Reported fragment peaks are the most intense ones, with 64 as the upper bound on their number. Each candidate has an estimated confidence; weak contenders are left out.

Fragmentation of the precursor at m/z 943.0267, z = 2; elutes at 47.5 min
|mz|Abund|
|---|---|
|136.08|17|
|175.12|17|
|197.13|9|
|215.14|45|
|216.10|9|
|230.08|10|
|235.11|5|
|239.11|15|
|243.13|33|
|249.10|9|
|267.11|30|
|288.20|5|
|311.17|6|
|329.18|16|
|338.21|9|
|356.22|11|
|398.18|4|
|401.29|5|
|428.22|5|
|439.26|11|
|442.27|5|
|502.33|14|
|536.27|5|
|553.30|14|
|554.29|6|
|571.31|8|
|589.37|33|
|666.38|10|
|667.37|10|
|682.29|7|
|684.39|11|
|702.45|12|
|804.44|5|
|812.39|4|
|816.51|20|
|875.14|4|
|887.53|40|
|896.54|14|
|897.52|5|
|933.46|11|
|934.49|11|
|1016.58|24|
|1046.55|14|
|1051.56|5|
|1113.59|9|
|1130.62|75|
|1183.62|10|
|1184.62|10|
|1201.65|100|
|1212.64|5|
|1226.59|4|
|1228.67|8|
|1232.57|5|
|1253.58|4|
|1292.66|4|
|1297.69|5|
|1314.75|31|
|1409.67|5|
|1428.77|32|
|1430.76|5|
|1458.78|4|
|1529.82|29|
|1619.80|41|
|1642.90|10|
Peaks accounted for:
175.12: y1
215.14: a2
216.10: internal-TN
243.13: b2
288.20: y2
311.17: internal-LTN-H2O
329.18: internal-LTN
338.21: b3-H2O
356.22: b3
401.29: y3
439.26: b4-H2O
442.27: internal-ILTN
502.33: y4
553.30: b5-H2O
554.29: b5-NH3
571.31: b5
589.37: y5
666.38: b6-H2O
667.37: b6-NH3
684.39: b6
702.45: y6
816.51: y7
887.53: y8
1016.58: y9
1113.59: y10-NH3
1130.62: y10
1183.62: y11-H2O
1184.62: y11-NH3
1201.65: y11
1297.69: y12-NH3
1314.75: y12
1428.77: y13
1529.82: y14
1642.90: y15
Likeliest peptide: EILTNLANEANISTLLR
Confidence: 0.99
Other possibilities: none
Molecular formula: C81H141N23O28; Share of listed intensity explained: 72%; Cleavages seen: 15 of 16; Protein: AP-3 complex subunit beta-1 (AP3B1, O00203); Location: 391-407; Observed mass: 1884.039 Da

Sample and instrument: The sample was prepared from Homo sapiens. The method of fragmentation was HCD.